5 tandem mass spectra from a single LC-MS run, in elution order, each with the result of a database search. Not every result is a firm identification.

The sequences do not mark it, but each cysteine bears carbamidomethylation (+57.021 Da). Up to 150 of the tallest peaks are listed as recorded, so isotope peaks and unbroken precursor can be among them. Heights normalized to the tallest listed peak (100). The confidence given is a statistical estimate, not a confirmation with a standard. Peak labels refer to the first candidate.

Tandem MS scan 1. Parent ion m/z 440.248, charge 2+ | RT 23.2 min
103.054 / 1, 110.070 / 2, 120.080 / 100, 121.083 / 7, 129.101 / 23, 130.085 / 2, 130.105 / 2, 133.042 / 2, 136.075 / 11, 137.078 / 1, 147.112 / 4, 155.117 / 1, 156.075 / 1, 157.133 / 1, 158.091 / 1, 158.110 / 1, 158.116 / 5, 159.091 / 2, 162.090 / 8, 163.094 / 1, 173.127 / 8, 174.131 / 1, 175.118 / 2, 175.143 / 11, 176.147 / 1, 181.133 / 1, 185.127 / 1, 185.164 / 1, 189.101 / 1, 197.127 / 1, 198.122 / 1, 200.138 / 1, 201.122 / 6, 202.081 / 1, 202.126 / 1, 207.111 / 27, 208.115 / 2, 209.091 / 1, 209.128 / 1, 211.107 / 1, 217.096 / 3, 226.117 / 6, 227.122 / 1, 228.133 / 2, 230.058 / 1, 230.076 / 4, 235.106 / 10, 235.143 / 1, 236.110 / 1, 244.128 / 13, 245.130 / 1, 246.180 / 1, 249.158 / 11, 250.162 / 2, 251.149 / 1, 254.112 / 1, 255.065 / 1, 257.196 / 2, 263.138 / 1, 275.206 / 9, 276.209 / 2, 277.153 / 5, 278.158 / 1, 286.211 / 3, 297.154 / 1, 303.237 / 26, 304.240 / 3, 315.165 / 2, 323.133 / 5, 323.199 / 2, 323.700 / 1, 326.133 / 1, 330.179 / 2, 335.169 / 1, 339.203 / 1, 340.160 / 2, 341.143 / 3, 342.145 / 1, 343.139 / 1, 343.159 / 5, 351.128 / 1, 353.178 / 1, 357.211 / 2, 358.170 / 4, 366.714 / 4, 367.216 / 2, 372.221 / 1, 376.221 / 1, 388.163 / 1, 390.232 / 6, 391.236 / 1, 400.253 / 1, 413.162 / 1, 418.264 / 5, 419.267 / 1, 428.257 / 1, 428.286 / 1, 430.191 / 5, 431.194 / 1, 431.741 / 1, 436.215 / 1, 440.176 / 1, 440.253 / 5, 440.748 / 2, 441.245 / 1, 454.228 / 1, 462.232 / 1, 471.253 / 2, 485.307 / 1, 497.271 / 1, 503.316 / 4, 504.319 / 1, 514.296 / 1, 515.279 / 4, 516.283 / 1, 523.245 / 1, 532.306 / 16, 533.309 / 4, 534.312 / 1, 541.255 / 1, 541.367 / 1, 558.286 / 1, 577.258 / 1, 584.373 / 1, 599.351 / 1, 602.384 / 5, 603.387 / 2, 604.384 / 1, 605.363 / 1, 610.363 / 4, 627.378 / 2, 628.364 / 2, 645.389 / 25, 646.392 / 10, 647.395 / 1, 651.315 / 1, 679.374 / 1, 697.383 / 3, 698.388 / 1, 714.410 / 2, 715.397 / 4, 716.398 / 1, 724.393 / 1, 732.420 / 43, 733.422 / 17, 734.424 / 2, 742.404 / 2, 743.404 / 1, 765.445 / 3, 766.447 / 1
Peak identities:
120.080	imm F
732.420	y6
207.111	a2
303.237	y2
645.389	y5
129.101	y1-H2O
733.422	y6 13C
532.306	y4
235.106	b2
646.392	y5 13C
173.127	int. SL-CO
121.083	imm F 13C
201.122	int. SL
418.264	y3
430.191	int. SLND
343.159	int. LND
515.279	y4-NH3
366.714	y6++
533.309	y4 13C
147.112	y1
715.397	y6-NH3
230.076	int. ND
217.096	b2-H2O
304.240	y2 13C
286.211	y2-NH3
228.133	int. LN
323.199	y5++
315.165	int. SLN
714.410	y6-H2O
330.179	b3-H2O
628.364	y5-NH3
208.115	a2 13C
130.085	y1-NH3
734.424	y6 13C2
367.216	y6++ 13C
130.105	y1-H2O 13C
627.378	y5-H2O
323.700	y5++ 13C
514.296	y4-H2O
577.258	b5
716.398	y6-NH3 13C
419.267	y3 13C
516.283	y4-NH3 13C
647.395	y5 13C2
400.253	y3-H2O
431.194	int. SLND 13C
236.110	b2 13C
202.081	int. ND-CO
200.138	int. LN-CO
297.154	int. SLN-H2O
462.232	b4
202.126	int. SL 13C
174.131	int. SL-CO 13C
534.312	y4 13C2
Sequence: FSLNDK[Dimethyl]K
Posterior probability: 85%
Calculated mass: 878.4862 Da
Explained intensity: 67%
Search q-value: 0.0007
Order taken from the database: none

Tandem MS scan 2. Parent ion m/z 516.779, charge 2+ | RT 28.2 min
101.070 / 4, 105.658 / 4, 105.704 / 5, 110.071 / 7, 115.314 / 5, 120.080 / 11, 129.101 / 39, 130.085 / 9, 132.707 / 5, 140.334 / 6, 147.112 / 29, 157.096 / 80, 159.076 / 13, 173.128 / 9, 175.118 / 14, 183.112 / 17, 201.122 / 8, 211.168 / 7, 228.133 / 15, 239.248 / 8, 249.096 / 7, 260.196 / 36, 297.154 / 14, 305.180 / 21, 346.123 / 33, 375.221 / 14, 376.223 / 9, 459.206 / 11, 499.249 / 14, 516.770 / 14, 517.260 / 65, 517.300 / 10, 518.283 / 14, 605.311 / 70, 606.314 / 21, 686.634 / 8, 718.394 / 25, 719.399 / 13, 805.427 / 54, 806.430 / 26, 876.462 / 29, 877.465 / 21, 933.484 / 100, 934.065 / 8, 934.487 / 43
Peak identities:
933.484	y9
157.096	b2
605.311	y5
805.427	y7
934.487	y9 13C
129.101	a2
260.196	y2
346.123	int. SE[Methyl]D
147.112	y1
876.462	y8
806.430	y7 13C
718.394	y6
606.314	y5 13C
877.465	y8 13C
183.112	int. SI-H2O
228.133	b3
297.154	b4-H2O
375.221	y3
719.399	y6 13C
159.076	int. AS
459.206	int. ISE[Methyl]D
173.128	int. SI-CO
130.085	y1-NH3
201.122	int. SI
Sequence: VGASISE[Methyl]DIK
Posterior probability: 85%
Calculated mass: 1031.5499 Da
Explained intensity: 75%
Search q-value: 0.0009
Order taken from the database: S6-E7

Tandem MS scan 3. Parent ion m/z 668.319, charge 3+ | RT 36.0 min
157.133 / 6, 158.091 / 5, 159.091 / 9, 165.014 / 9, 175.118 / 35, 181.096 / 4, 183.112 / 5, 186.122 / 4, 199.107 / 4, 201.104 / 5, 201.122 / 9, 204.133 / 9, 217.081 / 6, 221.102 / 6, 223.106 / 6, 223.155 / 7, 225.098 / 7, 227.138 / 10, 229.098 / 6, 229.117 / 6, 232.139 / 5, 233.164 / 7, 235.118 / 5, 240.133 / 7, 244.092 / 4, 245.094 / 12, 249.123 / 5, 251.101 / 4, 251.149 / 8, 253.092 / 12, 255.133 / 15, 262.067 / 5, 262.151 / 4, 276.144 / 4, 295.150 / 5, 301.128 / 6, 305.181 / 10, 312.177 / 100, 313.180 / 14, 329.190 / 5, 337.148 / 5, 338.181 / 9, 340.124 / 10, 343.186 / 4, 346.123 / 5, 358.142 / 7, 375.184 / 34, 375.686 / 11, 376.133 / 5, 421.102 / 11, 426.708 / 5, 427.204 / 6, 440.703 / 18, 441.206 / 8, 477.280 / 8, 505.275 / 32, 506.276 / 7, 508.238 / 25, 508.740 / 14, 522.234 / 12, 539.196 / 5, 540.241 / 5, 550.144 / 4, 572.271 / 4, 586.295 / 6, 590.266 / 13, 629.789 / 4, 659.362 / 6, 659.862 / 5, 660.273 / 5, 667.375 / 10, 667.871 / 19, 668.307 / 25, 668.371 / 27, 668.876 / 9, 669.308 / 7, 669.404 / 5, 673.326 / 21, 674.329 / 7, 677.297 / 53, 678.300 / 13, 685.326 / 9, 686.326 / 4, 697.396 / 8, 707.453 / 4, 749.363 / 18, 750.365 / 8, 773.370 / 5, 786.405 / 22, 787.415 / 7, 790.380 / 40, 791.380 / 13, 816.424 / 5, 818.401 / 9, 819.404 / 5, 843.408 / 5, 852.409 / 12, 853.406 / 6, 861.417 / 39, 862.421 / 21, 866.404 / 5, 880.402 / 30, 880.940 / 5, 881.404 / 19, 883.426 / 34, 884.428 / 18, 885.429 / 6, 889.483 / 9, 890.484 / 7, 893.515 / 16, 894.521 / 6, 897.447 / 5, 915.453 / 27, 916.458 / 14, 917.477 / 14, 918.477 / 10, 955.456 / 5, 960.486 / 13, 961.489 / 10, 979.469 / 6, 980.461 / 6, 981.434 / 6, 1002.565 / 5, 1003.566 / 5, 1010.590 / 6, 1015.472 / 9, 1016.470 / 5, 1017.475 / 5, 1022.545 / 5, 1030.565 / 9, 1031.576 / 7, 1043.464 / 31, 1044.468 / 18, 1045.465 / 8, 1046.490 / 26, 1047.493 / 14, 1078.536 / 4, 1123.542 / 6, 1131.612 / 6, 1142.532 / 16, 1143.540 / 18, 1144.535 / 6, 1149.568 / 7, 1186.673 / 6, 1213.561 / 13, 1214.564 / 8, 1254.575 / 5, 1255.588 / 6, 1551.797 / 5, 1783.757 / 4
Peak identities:
312.177	y2
677.297	y5
790.380	y6
861.417	y7
175.118	y1
375.184	b6++
505.275	b4
1043.464	b8
880.402	b7
862.421	y7 13C
881.404	b7 13C
1143.540	b9 13C
1044.468	b8 13C
440.703	b7++
749.363	b6
1142.532	b9
255.133	b2
313.180	y2 13C
590.266	y4
960.486	y8
678.300	y5 13C
1213.561	b10
791.380	y6 13C
852.409	a7
253.092	int. DH
245.094	int. PM[Oxidation]
522.234	b8++
375.686	b6++ 13C
227.138	a2
961.489	y8 13C
1015.472	a8
201.122	int. LS
251.149	int. IH
1045.465	b8 13C2
1214.564	b10 13C
750.365	b6 13C
441.206	b7++ 13C
477.280	a4
225.098	int. DH-CO
223.155	int. IH-CO
506.276	b4 13C
1149.568	b10-CH4SO
979.469	b8-CH4SO
427.204	y3
223.106	int. SY-CO
1123.542	y9
1144.535	b9 13C2
853.406	a7 13C
295.150	y2-NH3
158.091	y1-NH3
183.112	int. LS-H2O
866.404	y14-NH3++
1016.470	a8 13C
1017.475	a8 13C2
843.408	y7-H2O
539.196	int. PM[Oxidation]MY
235.118	int. HP
660.273	y5-NH3
376.133	int. PM[Oxidation]M
1078.536	b9-CH4SO
251.101	int. SY
Sequence: [Delta:H(2)C(2)]-VEIHPM[Oxidation]MYVALSYDHR
Posterior probability: 80%

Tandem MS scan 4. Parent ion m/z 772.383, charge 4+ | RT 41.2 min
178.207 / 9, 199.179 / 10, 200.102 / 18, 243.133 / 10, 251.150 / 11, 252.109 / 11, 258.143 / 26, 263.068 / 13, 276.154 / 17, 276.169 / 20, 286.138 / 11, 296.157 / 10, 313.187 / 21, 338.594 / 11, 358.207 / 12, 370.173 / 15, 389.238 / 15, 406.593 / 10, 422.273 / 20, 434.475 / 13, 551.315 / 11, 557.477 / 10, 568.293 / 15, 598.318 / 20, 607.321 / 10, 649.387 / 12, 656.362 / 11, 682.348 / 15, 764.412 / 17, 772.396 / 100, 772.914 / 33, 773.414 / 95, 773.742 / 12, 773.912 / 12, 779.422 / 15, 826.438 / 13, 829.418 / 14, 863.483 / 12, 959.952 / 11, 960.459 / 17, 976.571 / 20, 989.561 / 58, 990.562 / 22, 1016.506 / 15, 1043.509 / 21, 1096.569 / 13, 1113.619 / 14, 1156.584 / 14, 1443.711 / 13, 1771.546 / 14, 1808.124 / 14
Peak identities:
989.561	y8
990.562	y8 13C
313.187	b3
598.318	b6
422.273	y3
200.102	b2
960.459	y16++ 13C
764.412	b8-H2O
568.293	int. PIDIE
1016.506	y17++
779.422	y6
959.952	y16++
551.315	y4
286.138	int. LN[Deamidated]G
296.157	b3-NH3
Sequence: QALLN[Deamidated]GIADGTIDM[Oxidation]ITSDHNPIDIEFKK
Posterior probability: 75%
Close rivals: QALLNGIADGTIDM[Oxidation]ITSDHN[Deamidated]PIDIEFKK, 15%
The doubt is over which residue is modified.

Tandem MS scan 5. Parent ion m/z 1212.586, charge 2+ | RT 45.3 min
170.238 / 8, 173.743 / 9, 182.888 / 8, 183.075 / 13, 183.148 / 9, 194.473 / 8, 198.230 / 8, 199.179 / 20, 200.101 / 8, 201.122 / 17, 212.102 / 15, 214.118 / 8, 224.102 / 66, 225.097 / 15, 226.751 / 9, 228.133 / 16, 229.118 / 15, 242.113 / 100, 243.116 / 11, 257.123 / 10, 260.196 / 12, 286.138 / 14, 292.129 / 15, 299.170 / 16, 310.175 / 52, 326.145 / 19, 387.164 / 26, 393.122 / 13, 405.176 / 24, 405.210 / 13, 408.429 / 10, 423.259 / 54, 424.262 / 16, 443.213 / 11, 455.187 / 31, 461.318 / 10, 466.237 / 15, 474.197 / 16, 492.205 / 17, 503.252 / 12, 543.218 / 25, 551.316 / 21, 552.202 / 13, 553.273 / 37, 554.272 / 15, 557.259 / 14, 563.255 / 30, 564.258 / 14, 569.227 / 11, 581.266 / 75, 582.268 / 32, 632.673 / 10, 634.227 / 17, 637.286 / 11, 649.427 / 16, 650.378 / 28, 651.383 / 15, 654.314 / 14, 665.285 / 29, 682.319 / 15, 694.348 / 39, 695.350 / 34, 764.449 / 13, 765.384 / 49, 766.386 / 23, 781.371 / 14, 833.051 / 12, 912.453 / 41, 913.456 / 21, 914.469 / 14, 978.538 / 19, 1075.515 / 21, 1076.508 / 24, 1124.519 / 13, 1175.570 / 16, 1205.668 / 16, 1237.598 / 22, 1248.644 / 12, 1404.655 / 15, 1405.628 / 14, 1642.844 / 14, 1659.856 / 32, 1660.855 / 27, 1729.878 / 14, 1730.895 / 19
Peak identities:
242.113	b2
224.102	b2-H2O
423.259	y3
310.175	y2
1659.856	y15
455.187	int. PNNE
1660.855	y15 13C
387.164	b3-H2O
405.176	b3
978.538	y8
326.145	int. PNN
634.227	b5-H2O
492.205	b4
1205.668	y11
228.133	int. GGI
474.197	b4-H2O
649.427	y5
424.262	y3 13C
1642.844	y15-NH3
764.449	y6
569.227	int. PNNEGG
243.116	b2 13C
443.213	int. IVDD
214.118	a2
Sequence: [Acetyl]-AQYSCLPNNEGGIVDDLIIYK
Posterior probability: 85%
Calculated mass: 2423.1679 Da
Explained intensity: 36%
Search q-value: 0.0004
Order taken from the database: A1-Q2, C5-L6, P7-E10, G11-I13, V14-D15, Y20-K21

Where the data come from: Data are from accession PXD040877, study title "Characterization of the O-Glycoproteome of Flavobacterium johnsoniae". Sample: Flavobacterium johnsoniae UW101. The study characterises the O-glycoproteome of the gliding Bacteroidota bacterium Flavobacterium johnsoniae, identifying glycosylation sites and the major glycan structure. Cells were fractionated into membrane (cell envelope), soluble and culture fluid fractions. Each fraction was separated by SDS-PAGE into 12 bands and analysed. Conditions of this sample: strain: UW101; material: soluble fraction; extract: SDS-PAGE gel bands, trypsin digest. Enzyme used for proteolysis: trypsin. These spectra were measured on Orbitrap Fusion Lumos.